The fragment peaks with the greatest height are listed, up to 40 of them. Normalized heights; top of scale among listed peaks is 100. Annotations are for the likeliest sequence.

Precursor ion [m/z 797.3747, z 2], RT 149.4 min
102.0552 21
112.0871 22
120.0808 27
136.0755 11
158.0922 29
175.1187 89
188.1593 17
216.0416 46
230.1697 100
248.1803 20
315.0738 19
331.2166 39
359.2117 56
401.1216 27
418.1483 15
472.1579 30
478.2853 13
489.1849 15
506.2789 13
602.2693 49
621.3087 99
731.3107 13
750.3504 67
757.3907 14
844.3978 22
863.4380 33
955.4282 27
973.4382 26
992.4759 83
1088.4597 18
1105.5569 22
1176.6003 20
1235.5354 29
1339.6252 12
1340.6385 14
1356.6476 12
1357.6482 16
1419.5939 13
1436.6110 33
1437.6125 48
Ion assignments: 175.1187 = y1 +R, 418.1483 = y2 +Y[+79.9663], 489.1849 = y3 +A, 602.2693 = y4 +L, 731.3107 = y5 +E, 844.3978 = y6 +I, 973.4382 = y7 +E, 1088.4597 = y8 +D, 1235.5354 = y9 +F, 359.2117 = b1 +[+229.1629]-E, 506.2789 = b2 +F, 621.3087 = b3 +D, 750.3504 = b4 +E, 863.4380 = b5 +I, 992.4759 = b6 +E, 1105.5569 = b7 +L, 1176.6003 = b8 +A, 158.0922 = y1-NH3, 401.1216 = y2-NH3, 472.1579 = y3-NH3, 955.4282 = y7-H2O, 331.2166 = a1, 478.2853 = a2, 315.0738 = int(AY[+79.9663]), 102.0552 = immonium E, 112.0871 = immonium R-NH3, 120.0808 = immonium F, 136.0755 = immonium Y, 216.0416 = immonium Y(ph), 230.1697 = whole tag
Proposed sequence: [+229.1629]-EFDEIELAY[+79.9663]R (0.99)
Precursor mass error: +1.4 ppm | Matched intensity: 84% | Bond coverage: 9 of 9 | Taxon: Mus musculus | Residues whose order the peaks leave open: none

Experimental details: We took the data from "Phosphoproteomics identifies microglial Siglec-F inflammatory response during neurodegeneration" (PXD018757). Origin (species): Mus musculus. Sample conditions: method: TMT labelled, phosphopeptide enrichment, LC-MS/MS; extract: phosphotyrosine enrichment. Protein cleavage by trypsin. The fragments were produced by HCD.